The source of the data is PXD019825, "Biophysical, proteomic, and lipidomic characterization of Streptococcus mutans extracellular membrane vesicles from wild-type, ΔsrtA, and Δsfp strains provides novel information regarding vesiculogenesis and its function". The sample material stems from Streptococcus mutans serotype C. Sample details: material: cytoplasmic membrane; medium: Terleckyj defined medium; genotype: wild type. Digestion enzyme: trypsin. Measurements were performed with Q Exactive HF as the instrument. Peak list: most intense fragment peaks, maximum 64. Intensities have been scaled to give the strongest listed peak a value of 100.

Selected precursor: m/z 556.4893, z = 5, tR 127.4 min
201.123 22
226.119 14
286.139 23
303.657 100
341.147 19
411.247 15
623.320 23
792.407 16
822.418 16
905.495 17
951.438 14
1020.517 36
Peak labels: y8 (1020.517); y10^2+ (623.320); b3 (286.139); internal-LS (201.123); internal-PQD (341.147); y7 (905.495); y6 (792.407); y3 (411.247); internal-PQ (226.119)
Likeliest peptide: GLDIEGVSHVINDAIPQDLSFFVHR [good, 90%]
Molecular formula: C125H192N34O38 | Calculated mass: 2777.4137 Da | Error: -1.3 ppm | Backbone bonds with an ion: 6 of 24 | Protein match: DEAD-box ATP-dependent RNA helicase CshB (cshB, A0AAX1JZX5) | Protein positions: 305-329 | Species: Streptococcus mutans | Neutral mass: 2777.410 Da | Order not fixed by the main ion series: G1-D3, I4-I15, P16-Q17, S20-F22, V23-R25